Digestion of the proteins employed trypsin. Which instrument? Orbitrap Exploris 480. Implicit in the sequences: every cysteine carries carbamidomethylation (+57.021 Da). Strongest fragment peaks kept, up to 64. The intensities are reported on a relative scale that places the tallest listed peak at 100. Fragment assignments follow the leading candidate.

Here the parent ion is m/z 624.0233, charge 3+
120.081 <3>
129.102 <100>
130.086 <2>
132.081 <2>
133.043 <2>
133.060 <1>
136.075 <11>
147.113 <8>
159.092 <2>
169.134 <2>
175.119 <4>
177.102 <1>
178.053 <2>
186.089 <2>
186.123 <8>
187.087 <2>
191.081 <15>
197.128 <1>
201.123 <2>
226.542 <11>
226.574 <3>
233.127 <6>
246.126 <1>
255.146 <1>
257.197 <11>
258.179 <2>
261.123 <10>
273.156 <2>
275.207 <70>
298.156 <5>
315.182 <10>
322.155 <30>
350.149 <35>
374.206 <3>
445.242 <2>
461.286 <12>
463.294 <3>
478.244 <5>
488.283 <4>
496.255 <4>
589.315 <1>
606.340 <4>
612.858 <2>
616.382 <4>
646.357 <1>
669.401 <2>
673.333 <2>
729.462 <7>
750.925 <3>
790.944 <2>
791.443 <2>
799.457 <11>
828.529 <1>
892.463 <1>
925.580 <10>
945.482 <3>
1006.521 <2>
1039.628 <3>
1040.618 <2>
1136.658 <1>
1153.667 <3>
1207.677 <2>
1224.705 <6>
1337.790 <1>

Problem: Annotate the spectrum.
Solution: 175.119 = y1 +R, 488.283 = y4 +EAL, 616.382 = y5 +K, 729.462 = y6 +L, 828.529 = y7 +V, 925.580 = y8 +P, 463.294 = y8^2, 1039.628 = y9 +N, 1153.667 = y10 +N, 1224.705 = y11 +A, 612.858 = y11^2, 1337.790 = y12 +I, 669.401 = y12^2, 750.925 = y13^2 +Y, 799.457 = y14^2 +P, 273.156 = b3 +SGK, 646.357 = b6 +PYI, 945.482 = b9 +ANN, 1207.677 = y11-NH3, 790.944 = y14-NH3^2, 255.146 = b3-H2O, 136.075 = Y immonium, 791.443 = y14-NH3^2 iso1

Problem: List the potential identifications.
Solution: SGKPYIANNPVLKEALR
Confidence in the match: 0.99
Close rivals: n/a

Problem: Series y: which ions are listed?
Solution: y1, y4, y5, y6, y7, y8, y9, y10, y11, y12, y13 and y14.